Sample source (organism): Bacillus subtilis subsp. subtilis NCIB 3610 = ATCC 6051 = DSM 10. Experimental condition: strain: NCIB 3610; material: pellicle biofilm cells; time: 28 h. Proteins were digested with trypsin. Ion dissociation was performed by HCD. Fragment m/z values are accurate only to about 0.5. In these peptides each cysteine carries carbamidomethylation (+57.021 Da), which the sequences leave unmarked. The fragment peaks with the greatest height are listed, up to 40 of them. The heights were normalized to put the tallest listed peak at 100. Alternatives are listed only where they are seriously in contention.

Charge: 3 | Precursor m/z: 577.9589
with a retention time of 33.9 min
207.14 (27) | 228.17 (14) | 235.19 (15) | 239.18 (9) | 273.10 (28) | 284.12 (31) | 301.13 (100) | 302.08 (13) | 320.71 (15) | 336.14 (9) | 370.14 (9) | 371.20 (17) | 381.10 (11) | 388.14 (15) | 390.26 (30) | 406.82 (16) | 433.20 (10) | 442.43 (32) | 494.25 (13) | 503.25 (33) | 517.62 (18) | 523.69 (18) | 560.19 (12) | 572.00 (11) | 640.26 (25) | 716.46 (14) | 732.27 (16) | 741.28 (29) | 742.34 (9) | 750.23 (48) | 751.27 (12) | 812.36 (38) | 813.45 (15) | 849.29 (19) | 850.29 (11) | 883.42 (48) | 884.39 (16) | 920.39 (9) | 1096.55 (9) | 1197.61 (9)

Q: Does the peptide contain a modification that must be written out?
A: Nope.

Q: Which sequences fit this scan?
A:
1) YHSFTGGVAATHIGWK	99%

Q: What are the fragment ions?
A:
| m/z | ion |
|---|---|
| 301.13 | b(2) |
| 750.23 | b(7) |
| 883.42 | y(8) |
| 812.36 | y(7) |
| 503.25 | y(4) |
| 442.43 | y(8) 2+ |
| 390.26 | y(3) |
| 741.28 | y(6) |
| 273.10 | a(2) |
| 640.26 | y(5) |
| 849.29 | b(8) |
| 523.69 | y(15) 3+ |
| 371.20 | y(6) 2+ |
| 732.27 | b(7)-H2O |
| 884.39 | y(8) iso1 |
| 406.82 | y(7) 2+ |
| 388.14 | b(3) |
| 813.45 | y(7) iso1 |
| 320.71 | y(5) 2+ |
| 716.46 | y(14) 2+ |
| 751.27 | b(7) iso1 |
| 572.00 | precursor-H2O 3+ |
| 850.29 | b(8) iso1 |
| 433.20 | y(8)-H2O 2+ |
| 1096.55 | y(11) |
| 742.34 | y(6) iso1 |
| 370.14 | b(3)-H2O |
| 920.39 | b(9) |
| 1197.61 | y(12) |